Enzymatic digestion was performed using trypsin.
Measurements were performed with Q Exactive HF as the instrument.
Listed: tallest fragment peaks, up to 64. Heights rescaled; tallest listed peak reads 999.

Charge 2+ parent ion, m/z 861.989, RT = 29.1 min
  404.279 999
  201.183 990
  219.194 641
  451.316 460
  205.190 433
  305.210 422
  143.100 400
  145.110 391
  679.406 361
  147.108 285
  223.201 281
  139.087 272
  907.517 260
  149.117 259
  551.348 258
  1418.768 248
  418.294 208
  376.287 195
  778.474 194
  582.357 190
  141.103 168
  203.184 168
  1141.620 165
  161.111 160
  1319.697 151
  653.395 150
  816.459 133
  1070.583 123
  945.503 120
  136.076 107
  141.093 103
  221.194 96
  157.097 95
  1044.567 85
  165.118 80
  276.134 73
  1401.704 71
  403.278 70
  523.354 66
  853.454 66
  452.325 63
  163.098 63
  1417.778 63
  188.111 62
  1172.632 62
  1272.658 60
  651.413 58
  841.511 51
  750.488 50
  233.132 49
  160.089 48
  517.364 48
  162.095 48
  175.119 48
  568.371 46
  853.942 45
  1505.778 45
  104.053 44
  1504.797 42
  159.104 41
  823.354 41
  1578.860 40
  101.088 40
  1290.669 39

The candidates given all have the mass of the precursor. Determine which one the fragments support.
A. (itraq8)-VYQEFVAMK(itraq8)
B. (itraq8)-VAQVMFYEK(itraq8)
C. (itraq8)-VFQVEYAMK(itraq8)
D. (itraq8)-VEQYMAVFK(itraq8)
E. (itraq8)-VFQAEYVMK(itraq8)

C

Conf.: 99%
Peak annotations:
- 104.053: Imm-M
- 136.076: Imm-Y
- 305.210: tag ion
- 376.287: a1
- 404.279: b1
- 451.316: y1
- 523.354: a2
- 551.348: b2
- 582.357: y2
- 651.413: a3
- 653.395: y3
- 679.406: b3
- 778.474: b4
- 816.459: y4
- 907.517: b5
- 945.503: y5
- 1044.567: y6
- 1070.583: b6
- 1141.620: b7
- 1172.632: y7
- 1272.658: b8
- 1319.697: y8